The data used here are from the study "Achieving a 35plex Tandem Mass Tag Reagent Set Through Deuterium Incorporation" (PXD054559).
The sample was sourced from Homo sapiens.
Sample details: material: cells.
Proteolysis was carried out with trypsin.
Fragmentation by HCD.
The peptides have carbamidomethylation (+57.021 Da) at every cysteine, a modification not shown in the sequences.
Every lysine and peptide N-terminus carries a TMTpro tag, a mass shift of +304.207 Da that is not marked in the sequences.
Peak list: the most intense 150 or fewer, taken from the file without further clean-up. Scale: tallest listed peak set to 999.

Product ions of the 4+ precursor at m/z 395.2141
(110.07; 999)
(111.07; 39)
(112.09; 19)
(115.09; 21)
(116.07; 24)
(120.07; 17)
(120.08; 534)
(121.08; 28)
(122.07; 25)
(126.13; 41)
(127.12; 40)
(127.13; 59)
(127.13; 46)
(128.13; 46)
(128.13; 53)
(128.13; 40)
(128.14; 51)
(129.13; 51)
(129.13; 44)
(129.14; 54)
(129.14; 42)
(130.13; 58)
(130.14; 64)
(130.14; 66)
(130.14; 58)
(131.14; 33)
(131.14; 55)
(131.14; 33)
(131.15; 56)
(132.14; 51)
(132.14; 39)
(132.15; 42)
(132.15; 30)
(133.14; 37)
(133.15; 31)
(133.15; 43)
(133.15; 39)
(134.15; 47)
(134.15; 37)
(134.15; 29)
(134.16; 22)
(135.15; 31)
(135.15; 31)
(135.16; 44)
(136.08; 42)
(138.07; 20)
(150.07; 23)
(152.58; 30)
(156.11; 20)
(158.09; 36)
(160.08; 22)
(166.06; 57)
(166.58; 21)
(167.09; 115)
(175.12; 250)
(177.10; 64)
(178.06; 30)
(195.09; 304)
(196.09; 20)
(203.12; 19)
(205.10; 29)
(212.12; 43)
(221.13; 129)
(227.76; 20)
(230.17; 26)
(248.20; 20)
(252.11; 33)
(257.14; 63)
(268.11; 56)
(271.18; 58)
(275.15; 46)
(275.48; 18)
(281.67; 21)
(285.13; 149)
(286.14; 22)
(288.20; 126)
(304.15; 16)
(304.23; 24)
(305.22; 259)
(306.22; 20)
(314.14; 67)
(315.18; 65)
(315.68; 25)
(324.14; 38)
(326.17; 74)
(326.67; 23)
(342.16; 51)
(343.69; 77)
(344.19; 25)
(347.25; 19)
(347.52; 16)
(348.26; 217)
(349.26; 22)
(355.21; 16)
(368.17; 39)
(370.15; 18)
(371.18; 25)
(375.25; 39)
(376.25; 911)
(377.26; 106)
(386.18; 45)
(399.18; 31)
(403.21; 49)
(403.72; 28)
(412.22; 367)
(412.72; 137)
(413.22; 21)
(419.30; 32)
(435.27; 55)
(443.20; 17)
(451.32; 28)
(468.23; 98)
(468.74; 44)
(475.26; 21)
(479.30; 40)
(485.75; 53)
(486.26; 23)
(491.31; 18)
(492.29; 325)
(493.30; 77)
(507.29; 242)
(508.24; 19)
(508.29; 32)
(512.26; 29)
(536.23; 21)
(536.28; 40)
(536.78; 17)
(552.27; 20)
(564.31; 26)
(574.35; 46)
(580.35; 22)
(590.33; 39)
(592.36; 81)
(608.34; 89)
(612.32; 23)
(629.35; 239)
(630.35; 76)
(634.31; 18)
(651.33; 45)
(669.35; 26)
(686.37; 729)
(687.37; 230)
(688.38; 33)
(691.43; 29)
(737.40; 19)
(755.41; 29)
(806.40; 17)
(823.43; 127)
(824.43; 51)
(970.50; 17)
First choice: AMTFHGHGFLR [99%]
Mods: only the fixed ones
Calculated monoisotopic mass: 1576.8257 Da
Error: +1.0 ppm
Intensity explained: 85%
Bonds covered: 10 of 10
Organism: Homo sapiens
Residues the ladder does not order: none
Annotated peaks: Imm-H (110.07); Imm-H+i (111.07); Imm-R-NH3 (112.09); Imm-F (120.08); Imm-F+i (121.08); tag reporter (126.13); tag reporter (127.12); tag reporter (127.13); tag reporter (127.13); tag reporter (128.13); tag reporter (128.13); tag reporter (128.13); tag reporter (128.14); tag reporter (129.13); tag reporter (129.13); tag reporter (129.14); tag reporter (129.14); tag reporter (130.13); tag reporter (130.14); tag reporter (130.14); tag reporter (130.14); tag reporter (131.14); tag reporter (131.14); tag reporter (131.14); tag reporter (131.15); tag reporter (132.14); tag reporter (132.14); tag reporter (132.15); tag reporter (132.15); tag reporter (133.14); tag reporter (133.15); tag reporter (133.15); tag reporter (133.15); tag reporter (134.15); tag reporter (134.15); tag reporter (134.15); tag reporter (134.16); tag reporter (135.15); tag reporter (135.15); tag reporter (135.16); y1-NH3 (158.09); int HG-CO (167.09); y1 (175.12); int GF-CO (177.10); int HG (195.09); int HG+i (196.09); int GF (205.10); int GHG (252.11); int FH-CO (257.14); y2-NH3 (271.18); y7^3 (275.15); y7^3+i (275.48); int FH (285.13); int FH+i (286.14); y2 (288.20); whole tag (305.22); whole tag+i (306.22); y5^2 (315.18); y5^2+i (315.68); int FHG (342.16); y6^2 (343.69); y6^2+i (344.19); a1 (348.26); a1+i (349.26); int TFH-H2O (368.17); b1 (376.25); b1+i (377.26); int TFH (386.18); int GHGF (399.18); y7^2 (412.22); y7^2+i (412.72); y7^2+2i (413.22); y3 (435.27); int TFHG (443.20); y4-NH3 (475.26); a2 (479.30); y8^2 (485.75); y8^2+i (486.26); y4 (492.29); y4+i (493.30); b2 (507.29); b2+i (508.29); y9^2 (536.28); y9^2+i (536.78); a3 (580.35); b3-H2O (590.33); b3 (608.34); y5-NH3 (612.32); y5 (629.35); y5+i (630.35); y6-NH3 (669.35); y6 (686.37); y6+i (687.37); y6+2i (688.38); b4-H2O (737.40); b4 (755.41); y7-NH3 (806.40); y7 (823.43); y7+i (824.43); y8 (970.50)